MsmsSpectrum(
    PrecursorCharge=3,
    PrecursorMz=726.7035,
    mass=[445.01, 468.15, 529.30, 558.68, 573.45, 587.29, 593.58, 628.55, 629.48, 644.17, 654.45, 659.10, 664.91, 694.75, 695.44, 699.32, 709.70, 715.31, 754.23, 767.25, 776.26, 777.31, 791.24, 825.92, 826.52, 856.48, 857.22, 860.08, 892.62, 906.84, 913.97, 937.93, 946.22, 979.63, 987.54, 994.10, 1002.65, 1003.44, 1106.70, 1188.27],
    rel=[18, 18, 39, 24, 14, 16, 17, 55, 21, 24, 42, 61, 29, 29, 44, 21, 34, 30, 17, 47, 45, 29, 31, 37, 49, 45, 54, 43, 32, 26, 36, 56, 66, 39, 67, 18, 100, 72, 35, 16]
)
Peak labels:
529.30  y4
628.55  y5 +V
892.62  y7 +TY
856.48  y14^2+
913.97  y15^2+ +D
987.54  y16^2+ +F
587.29  b10^2+
644.17  b11^2+ +L
694.75  b12^2+ +T
776.26  b13^2+ +Y
946.22  b16^2+ +VQL
1002.65  b17^2+ +L
629.48  y5 M+1
Shortlist:
- GFFDPNTHE(me)NLTYVQLLR (moderate)
Neutral mass: 2177.089 Da

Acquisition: The specimen is from Homo sapiens. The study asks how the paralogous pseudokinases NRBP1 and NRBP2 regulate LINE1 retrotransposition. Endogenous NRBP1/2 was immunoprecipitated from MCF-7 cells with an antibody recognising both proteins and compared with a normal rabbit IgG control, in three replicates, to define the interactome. Conditions of this sample: strain: MCF-7; material: cells; extract: immunoprecipitate, in-gel trypsin digest. Digested with trypsin. Fragments were measured at unit resolution, so match them within 0.5 m/z.